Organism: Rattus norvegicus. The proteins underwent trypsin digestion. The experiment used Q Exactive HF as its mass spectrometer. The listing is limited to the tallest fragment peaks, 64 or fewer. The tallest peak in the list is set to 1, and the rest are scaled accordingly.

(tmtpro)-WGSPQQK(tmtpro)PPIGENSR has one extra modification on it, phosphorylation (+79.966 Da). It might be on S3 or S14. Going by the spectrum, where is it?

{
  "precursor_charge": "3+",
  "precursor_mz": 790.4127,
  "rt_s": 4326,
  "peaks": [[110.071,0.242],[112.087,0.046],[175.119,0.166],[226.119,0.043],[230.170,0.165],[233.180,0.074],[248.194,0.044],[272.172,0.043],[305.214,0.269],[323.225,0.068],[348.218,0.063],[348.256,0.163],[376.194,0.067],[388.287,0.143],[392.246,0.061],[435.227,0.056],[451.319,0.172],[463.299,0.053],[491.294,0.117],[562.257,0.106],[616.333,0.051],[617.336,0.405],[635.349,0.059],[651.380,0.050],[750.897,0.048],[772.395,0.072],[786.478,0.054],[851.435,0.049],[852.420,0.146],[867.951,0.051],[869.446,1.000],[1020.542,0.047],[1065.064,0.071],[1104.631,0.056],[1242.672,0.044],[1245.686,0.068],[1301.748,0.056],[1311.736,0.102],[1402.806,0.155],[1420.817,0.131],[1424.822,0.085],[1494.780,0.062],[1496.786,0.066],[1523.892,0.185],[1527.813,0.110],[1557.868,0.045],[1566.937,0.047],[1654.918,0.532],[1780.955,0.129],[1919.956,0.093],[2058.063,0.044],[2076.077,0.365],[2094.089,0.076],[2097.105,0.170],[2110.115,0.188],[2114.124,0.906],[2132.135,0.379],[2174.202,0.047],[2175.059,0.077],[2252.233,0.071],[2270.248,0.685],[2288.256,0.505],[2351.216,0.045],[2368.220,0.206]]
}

The peptide is (tmtpro)-WGS(ph)PQQK(tmtpro)PPIGENSR, with the modification on S3. y5+ at 562.257, y8+ at 869.446 and y12+ at 1654.918 can be explained by S3 but not by S14.

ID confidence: 0.99
Fragment matches: Imm-R-NH3 = 112.087 | y1+ = 175.119 | whole tag = 305.214 | y3+ = 376.194 | y8++ = 435.227 | a1+ = 463.299 | b1+ = 491.294 | y5+ = 562.257 | b3-H3PO4+ = 617.336 | y9++ = 651.380 | b7++ = 750.897 | y7+ = 772.395 | PQQK(tmtpro) internal = 786.478 | y8-H2O+ = 851.435 | y8-NH3+ = 852.420 | y8+ = 869.446 | y9+ = 1301.748 | b7-H3PO4+ = 1402.806 | y11+ = 1557.868 | y12+ = 1654.918 | y14-H3PO4+ = 1780.955